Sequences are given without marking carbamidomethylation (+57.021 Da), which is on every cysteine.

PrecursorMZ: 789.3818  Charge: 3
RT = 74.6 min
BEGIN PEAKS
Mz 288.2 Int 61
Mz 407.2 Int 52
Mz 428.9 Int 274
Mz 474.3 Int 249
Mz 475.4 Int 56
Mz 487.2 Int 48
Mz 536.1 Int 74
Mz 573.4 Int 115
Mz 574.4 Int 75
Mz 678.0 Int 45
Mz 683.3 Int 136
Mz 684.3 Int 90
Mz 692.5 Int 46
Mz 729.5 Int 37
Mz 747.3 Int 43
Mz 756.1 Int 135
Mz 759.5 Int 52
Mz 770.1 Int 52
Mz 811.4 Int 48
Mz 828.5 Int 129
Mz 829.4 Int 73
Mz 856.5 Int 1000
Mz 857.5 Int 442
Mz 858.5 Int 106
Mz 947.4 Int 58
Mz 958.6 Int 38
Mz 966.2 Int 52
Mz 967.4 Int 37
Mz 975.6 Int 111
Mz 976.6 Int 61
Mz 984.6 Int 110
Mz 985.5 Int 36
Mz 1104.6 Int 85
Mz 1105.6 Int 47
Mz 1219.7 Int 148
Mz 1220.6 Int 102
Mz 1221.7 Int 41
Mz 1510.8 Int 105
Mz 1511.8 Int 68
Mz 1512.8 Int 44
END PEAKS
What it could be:
1. GQGIMNQVFEDYQPWVGELR (0.99)
Chemical formula: C106H156N28O32S
Calculated monoisotopic mass: 2365.1161 Da
Mass error: +3.1 ppm
Backbone bonds with an ion: 12 of 19
Protein: Large ribosomal subunit assembly factor BipA (bipA, U1FAX6)
Organism: Cutibacterium granulosum
Matched peaks:
BEGIN PEAKS
Mz 288.2 Int 61 <y2>
Mz 407.2 Int 52 <unassigned>
Mz 428.9 Int 274 <y7++>
Mz 474.3 Int 249 <y4>
Mz 475.4 Int 56 <y4 13C>
Mz 487.2 Int 48 <b5>
Mz 536.1 Int 74 <unassigned>
Mz 573.4 Int 115 <y5>
Mz 574.4 Int 75 <unassigned>
Mz 678.0 Int 45 <unassigned>
Mz 683.3 Int 136 <unassigned>
Mz 684.3 Int 90 <unassigned>
Mz 692.5 Int 46 <unassigned>
Mz 729.5 Int 37 <b7>
Mz 747.3 Int 43 <unassigned>
Mz 756.1 Int 135 <b13++>
Mz 759.5 Int 52 <y6>
Mz 770.1 Int 52 <y12++>
Mz 811.4 Int 48 <b8-NH3>
Mz 828.5 Int 129 <b8>
Mz 829.4 Int 73 <b8 13C>
Mz 856.5 Int 1000 <y7>
Mz 857.5 Int 442 <y7 13C>
Mz 858.5 Int 106 <unassigned>
Mz 947.4 Int 58 <unassigned>
Mz 958.6 Int 38 <unassigned>
Mz 966.2 Int 52 <unassigned>
Mz 967.4 Int 37 <unassigned>
Mz 975.6 Int 111 <b9>
Mz 976.6 Int 61 <b9 13C>
Mz 984.6 Int 110 <y8>
Mz 985.5 Int 36 <y8 13C>
Mz 1104.6 Int 85 <b10>
Mz 1105.6 Int 47 <b10 13C>
Mz 1219.7 Int 148 <b11>
Mz 1220.6 Int 102 <b11 13C>
Mz 1221.7 Int 41 <unassigned>
Mz 1510.8 Int 105 <b13>
Mz 1511.8 Int 68 <b13 13C>
Mz 1512.8 Int 44 <unassigned>
END PEAKS

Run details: The sample was prepared from Cutibacterium granulosum DSM 20700. Cleavage enzyme: trypsin. Instrument and fragmentation method: Orbitrap Fusion Lumos, CID. Fragment m/z values are accurate only to about 0.5.